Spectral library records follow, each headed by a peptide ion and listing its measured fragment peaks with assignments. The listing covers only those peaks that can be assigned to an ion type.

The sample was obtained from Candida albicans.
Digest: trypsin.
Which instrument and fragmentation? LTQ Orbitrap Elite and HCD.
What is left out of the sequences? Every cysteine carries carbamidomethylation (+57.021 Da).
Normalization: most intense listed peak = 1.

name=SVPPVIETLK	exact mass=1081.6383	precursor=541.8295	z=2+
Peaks
448.779,1.00 (y8++)
159.114,0.78 (a2+)
799.497,0.59 (y7+)
400.252,0.48 (y7++)
147.114,0.43 (y1+)
129.103,0.42 (y1-H2O+)
130.087,0.30 (y1-NH3+)
896.550,0.26 (y8+)
169.134,0.24 (int. VP-CO)
603.376,0.20 (y5+)
197.130,0.19 (int. VP)
187.109,0.14 (b2+)
702.443,0.14 (y6+)
637.358,0.13 (int. PPVIET)
536.312,0.12 (int. PPVIE)
294.183,0.12 (int. VPP)
490.293,0.09 (y4+)
407.267,0.09 (int. PPVI)
361.246,0.08 (y3+)
260.198,0.08 (y2+)
//
Reliability: 99%

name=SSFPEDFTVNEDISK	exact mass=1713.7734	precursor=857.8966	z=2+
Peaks
120.082,1.00 (immonium F)
129.103,0.26 (y1-H2O+)
697.330,0.19 (y12++)
342.133,0.19 (int. PED)
147.114,0.19 (y1+)
234.146,0.18 (y2+)
1167.567,0.13 (y10+)
1393.665,0.13 (y12+)
705.343,0.11 (y6+)
905.461,0.10 (y8+)
130.087,0.10 (y1-NH3+)
304.131,0.09 (b3-H2O+)
1296.602,0.08 (y11+)
//
Reliability: 99%

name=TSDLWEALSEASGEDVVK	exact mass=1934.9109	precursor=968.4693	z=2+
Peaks
304.116,1.00 (b3+)
1020.492,0.66 (y10+)
1333.658,0.49 (y13+)
1204.615,0.49 (y12+)
1133.572,0.43 (y11+)
159.092,0.43 (immonium W)
286.106,0.39 (b3-H2O+)
804.413,0.35 (y8+)
129.103,0.34 (y1-H2O+)
147.114,0.28 (y1+)
417.201,0.27 (b4+)
933.454,0.24 (y9+)
1519.733,0.24 (y14+)
733.381,0.23 (y7+)
389.206,0.21 (a4+)
646.346,0.19 (y6+)
460.282,0.17 (y4+)
201.124,0.17 (int. LS)
130.088,0.16 (y1-NH3+)
603.282,0.16 (b5+)
246.183,0.15 (y2+)
803.363,0.14 (b7+)
732.327,0.13 (b6+)
//
Reliability: 99%

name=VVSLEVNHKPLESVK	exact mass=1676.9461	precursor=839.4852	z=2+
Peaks
171.150,1.00 (a2+)
672.397,0.86 (y6+)
199.145,0.55 (b2+)
286.178,0.44 (b3+)
147.114,0.44 (y1+)
740.918,0.40 (y13++ isotope)
129.103,0.35 (y1-H2O+)
740.418,0.35 (y13++)
110.072,0.34 (immonium H)
268.167,0.32 (b3-H2O+)
333.216,0.28 (y3+)
800.493,0.28 (y7+)
1051.595,0.28 (y9+)
330.168,0.27 (int. SLE)
429.237,0.26 (int. VSLE)
201.125,0.25 (int. SL)
173.129,0.25 (int. SL-CO)
1006.573,0.23 (b9+)
1150.665,0.20 (y10+)
830.979,0.19 (p-NH3++)
937.556,0.19 (y8+)
528.307,0.18 (b5+)
130.087,0.17 (y1-NH3+)
462.259,0.16 (y4+)
1279.717,0.15 (y11+)
266.163,0.14 (int. HK)
381.252,0.14 (b4-H2O+)
246.183,0.14 (y2+)
654.388,0.11 (y6-H2O+)
830.489,0.10 (p-H2O++)
575.836,0.10 (y10++)
252.110,0.10 (int. NH)
//
Reliability: 99%

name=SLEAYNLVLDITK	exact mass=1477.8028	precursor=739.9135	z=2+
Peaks
173.130,1.00 (a2+)
201.125,0.58 (b2+)
136.077,0.54 (immonium Y)
129.103,0.29 (y1-H2O+)
330.169,0.19 (b3+)
147.114,0.17 (y1+)
589.362,0.15 (y5+)
248.162,0.14 (y2+)
102.056,0.14 (immonium E)
688.436,0.13 (y6+)
476.276,0.12 (y4+)
915.559,0.12 (y8+)
228.136,0.09 (int. NL)
1149.665,0.09 (y10+)
1078.620,0.09 (y9+)
278.116,0.09 (int. YN)
243.135,0.08 (int. LE)
130.087,0.08 (y1-NH3+)
235.109,0.08 (int. AY)
201.089,0.08 (int. EA)
401.208,0.08 (b4+)
801.515,0.07 (y7+)
229.119,0.07 (int. LD)
215.141,0.07 (int. IT)
213.161,0.07 (int. LV)
361.246,0.07 (y3+)
185.166,0.07 (int. LV-CO)
391.201,0.06 (int. YNL)
328.189,0.06 (int. VLD)
1278.713,0.06 (y11+)
327.205,0.05 (int. NLV)
//
Reliability: 99%